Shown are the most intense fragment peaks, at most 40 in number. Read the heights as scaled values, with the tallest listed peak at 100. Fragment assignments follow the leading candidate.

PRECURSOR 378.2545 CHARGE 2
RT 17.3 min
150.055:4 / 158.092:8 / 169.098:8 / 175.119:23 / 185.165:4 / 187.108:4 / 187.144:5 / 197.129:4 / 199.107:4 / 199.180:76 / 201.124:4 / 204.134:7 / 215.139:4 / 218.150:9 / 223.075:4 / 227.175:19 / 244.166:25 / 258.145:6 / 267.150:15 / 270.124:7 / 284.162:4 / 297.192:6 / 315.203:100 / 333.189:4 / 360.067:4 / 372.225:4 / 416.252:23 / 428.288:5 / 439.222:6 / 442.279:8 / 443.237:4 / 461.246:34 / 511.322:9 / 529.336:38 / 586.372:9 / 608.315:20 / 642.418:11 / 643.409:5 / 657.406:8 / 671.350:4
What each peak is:
y2	218.150
y3	315.203
y4	416.252
y5	529.336
y6	642.418
b2	227.175
y2-NH3	201.124
y3-H2O	297.192
y5-H2O	511.322
a2	199.180
internal PA	169.098
internal IT-CO	187.144
internal IT-H2O	197.129
internal TP	199.107
internal IT	215.139
Sequence: LIITPAK, 0.99
Modified residues: none | Monoisotopic mass: 754.4953 Da | Matched intensity: 59% | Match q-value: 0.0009 | Neutral mass: 754.494 Da | Stretches of unproven order: A6-K7

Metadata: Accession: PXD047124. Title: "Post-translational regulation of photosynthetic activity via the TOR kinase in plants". The sample was obtained from Nicotiana benthamiana. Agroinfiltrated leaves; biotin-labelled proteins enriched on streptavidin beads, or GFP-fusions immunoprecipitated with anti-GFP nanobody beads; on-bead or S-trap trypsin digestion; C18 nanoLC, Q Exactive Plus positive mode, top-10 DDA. Experimental condition: material: leaf; treatment: biotin labelling; time: 30 min; extract: streptavidin enrichment of biotinylated proteins. Protein digestion was performed with trypsin. Frag. method: HCD.